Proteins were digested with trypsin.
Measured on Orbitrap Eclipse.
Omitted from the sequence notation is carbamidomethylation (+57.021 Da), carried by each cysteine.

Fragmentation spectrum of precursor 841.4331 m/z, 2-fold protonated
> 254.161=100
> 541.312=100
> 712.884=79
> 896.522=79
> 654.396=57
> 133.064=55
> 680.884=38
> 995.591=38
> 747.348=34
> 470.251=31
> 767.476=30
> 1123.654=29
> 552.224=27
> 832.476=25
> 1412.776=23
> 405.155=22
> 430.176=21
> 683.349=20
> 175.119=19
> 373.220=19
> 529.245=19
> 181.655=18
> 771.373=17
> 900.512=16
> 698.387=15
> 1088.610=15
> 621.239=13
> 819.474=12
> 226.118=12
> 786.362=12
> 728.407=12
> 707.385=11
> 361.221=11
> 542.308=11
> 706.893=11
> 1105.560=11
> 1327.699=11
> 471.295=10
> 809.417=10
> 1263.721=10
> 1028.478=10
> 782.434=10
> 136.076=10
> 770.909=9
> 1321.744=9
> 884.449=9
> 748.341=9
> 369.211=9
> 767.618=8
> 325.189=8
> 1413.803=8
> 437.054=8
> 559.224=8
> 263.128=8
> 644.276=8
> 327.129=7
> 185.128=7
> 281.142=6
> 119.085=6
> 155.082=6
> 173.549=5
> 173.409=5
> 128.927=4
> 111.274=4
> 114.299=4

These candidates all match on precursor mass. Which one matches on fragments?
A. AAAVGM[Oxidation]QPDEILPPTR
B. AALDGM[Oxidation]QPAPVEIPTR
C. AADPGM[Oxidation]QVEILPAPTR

C, i.e. AADPGM[Oxidation]QVEILPAPTR. The b and y ion matches total 2 for A, 2 for B and 12 for C.

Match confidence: near certain
Peaks accounted for:
- y1, 175.119
- y3, 373.220
- PGM[Oxidation]Q internal, 430.176
- PGM[Oxidation]QV internal, 529.245
- y5, 541.312
- b6, 559.224
- y6, 654.396
- y13-CH4SO^2, 680.884
- y13^2, 712.884
- y7, 767.476
- y8, 896.522
- y9, 995.591
- b10, 1028.478
- y10, 1123.654
- y12, 1327.699